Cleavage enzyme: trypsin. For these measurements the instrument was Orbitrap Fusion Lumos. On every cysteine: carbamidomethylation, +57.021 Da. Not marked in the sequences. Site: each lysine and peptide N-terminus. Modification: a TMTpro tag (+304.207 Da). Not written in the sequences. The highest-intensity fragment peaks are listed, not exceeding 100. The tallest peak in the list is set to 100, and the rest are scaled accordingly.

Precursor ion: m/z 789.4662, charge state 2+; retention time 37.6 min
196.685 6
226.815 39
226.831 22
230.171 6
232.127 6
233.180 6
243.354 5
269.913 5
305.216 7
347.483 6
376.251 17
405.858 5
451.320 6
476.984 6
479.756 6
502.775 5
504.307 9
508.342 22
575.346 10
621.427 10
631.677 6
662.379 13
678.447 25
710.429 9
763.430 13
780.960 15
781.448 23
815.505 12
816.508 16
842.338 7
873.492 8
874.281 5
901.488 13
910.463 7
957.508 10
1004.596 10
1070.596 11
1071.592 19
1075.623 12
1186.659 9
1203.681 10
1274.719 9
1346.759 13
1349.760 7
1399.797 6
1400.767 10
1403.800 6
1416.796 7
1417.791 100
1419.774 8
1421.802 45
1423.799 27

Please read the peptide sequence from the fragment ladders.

For precursor m/z 789.4662 and charge 2+: neutral mass 1576.918 Da.

The y ions, taken from the C-terminus, build up from water plus a proton (19.018):
y1 451.320: +432.302 = K(+304.21)
y2 508.342: +57.022 = G
y3 621.427: +113.085 = L/I
y4 678.447: +57.020 = G
y5 815.505: +137.058 = H
Spacing between the final y ion and MH+: 762.42 = a stretch of undetermined residues

Take a proton (1.007) as the start and read the b series from the N-terminus:
b1 376.251: +375.244 = A with the terminal +304.21
b2 504.307: +128.056 = Q
b3 575.346: +71.039 = A
b4 662.379: +87.033 = S
b5 763.430: +101.051 = T
b7 957.508: +194.078 = a gap that may be G + H (this step gives no order)
b8 1070.596: +113.088 = L/I
MH+ - H2O - last b ion: 489.32 = a gap that may be G + K(+304.21) (this step gives no order)

The matched peptide is AQASTHGIGK, calculated mass 1576.918 Da. Telling L from I takes more than these masses.

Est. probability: 99%
Assignments: 451.320 = y1, 508.342 = y2, 621.427 = y3, 678.447 = y4, 815.505 = y5, 376.251 = b1, 504.307 = b2, 575.346 = b3, 662.379 = b4, 763.430 = b5, 957.508 = b7, 1070.596 = b8, 780.960 = parent-NH3(2+), 305.216 = whole tag